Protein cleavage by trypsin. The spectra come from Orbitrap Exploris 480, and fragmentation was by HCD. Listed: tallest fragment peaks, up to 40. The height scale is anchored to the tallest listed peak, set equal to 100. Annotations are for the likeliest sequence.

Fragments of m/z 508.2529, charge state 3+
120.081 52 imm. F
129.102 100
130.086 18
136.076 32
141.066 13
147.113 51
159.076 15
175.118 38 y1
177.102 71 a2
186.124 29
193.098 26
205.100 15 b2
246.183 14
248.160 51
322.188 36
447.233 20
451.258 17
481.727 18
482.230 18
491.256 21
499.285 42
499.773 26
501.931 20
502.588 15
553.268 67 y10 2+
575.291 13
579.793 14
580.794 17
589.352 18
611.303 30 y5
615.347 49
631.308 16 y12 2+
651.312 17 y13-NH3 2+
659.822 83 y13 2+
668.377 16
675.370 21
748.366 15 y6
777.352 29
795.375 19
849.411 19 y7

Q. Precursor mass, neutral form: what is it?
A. Applying (m/z − 1.00728) × 3 yields 1521.737 Da.

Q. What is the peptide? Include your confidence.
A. GFGGVGQATHGQHNR
Conf.: 0.90
Lower-ranked matches: none found

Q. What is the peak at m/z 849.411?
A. That peak, m/z 849.411, is y7: the last 7 residues (THGQHNR), charge 1+.

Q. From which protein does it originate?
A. Large ribosomal subunit protein uL3 (rplC, F0REZ2, Cellulophaga lytica), residues 125 to 139.

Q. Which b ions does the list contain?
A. b2.

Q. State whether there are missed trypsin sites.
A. The peptide contains none.